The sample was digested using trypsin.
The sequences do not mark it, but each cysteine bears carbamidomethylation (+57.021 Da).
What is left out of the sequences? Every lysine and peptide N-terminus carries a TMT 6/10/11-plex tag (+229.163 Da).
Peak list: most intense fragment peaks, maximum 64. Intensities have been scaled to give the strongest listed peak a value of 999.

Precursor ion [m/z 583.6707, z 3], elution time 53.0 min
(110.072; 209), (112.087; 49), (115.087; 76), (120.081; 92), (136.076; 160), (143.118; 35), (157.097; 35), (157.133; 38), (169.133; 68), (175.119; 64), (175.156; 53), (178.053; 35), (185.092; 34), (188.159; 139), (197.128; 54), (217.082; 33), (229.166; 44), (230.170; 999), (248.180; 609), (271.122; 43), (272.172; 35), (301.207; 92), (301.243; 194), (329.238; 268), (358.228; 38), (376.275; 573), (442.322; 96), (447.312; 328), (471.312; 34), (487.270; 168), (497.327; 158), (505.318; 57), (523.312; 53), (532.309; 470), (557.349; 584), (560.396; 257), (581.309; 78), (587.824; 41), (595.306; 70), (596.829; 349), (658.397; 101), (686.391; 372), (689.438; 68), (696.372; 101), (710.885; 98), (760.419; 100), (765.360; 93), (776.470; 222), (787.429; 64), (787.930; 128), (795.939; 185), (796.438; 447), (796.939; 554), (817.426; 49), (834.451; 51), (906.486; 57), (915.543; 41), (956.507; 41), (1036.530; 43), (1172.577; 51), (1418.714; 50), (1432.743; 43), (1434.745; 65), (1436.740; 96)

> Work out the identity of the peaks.
whole tag 230.170, b3 557.349, y1 376.275, y7++ 532.309, b4 686.391, y8++ 596.829, y2 447.312, b1 329.238, y3 560.396, y5 776.470, a1 301.243, b6++ 487.270, a4 658.397, y10++ 710.885, b2 442.322, b8++ 595.306, y4 689.438, b8-NH3 1172.577, b5 817.426, Imm-R-NH3 112.087, y8-H2O++ 587.824, b6-NH3 956.507, y6-NH3 915.543, int SE 217.082

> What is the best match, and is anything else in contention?
* VIDEMRSELAK (secure, 99%)